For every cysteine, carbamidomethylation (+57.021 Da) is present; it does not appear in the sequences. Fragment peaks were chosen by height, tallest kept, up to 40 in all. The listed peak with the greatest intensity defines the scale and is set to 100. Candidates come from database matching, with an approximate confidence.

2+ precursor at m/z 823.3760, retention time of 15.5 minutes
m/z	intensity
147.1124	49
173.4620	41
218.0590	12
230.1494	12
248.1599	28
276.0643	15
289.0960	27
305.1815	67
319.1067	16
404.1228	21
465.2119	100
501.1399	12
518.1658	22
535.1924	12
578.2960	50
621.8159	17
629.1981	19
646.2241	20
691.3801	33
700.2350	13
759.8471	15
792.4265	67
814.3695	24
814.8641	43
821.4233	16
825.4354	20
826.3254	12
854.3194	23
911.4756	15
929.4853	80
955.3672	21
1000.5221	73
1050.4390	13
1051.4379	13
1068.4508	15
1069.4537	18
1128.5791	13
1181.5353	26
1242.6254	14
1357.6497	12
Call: AGCDNQAHTLLCGTK
Confidence: 99%
Molecular formula: C65H108N22O24S2
Calculated monoisotopic mass: 1644.7348 Da
Error: +1.6 ppm
Share of listed intensity explained: 91%
Cleavages seen: 12 of 14
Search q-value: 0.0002
Observed mass: 1644.737 Da
Residues whose order the peaks leave open: A1-C3
Peak assignments: y1 at 147.1124 | int GC at 218.0590 | y2-H2O at 230.1494 | y2 at 248.1599 | int CD at 276.0643 | b3 at 289.0960 | y3 at 305.1815 | int CGT at 319.1067 | b4 at 404.1228 | y4 at 465.2119 | b5-NH3 at 501.1399 | b5 at 518.1658 | y5 at 578.2960 | y11^2 at 621.8159 | b6-NH3 at 629.1981 | b6 at 646.2241 | y6 at 691.3801 | b7-NH3 at 700.2350 | y7 at 792.4265 | precursor-H2O^2 at 814.3695 | precursor-NH3^2 at 814.8641 | a8 at 826.3254 | b8 at 854.3194 | y8-H2O at 911.4756 | y8 at 929.4853 | b9 at 955.3672 | y9 at 1000.5221 | b10-H2O at 1050.4390 | b10-H2O+i at 1051.4379 | b10 at 1068.4508 | b10+i at 1069.4537 | y10 at 1128.5791 | b11 at 1181.5353 | y11 at 1242.6254 | y12 at 1357.6497

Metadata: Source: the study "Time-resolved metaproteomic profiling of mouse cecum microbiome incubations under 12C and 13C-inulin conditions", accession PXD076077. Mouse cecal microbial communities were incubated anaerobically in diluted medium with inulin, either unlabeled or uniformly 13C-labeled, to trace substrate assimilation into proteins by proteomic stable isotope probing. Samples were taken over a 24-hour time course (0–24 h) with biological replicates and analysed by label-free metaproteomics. Enzyme: trypsin. For these measurements the instrument was Orbitrap Fusion and fragmentation was done by HCD.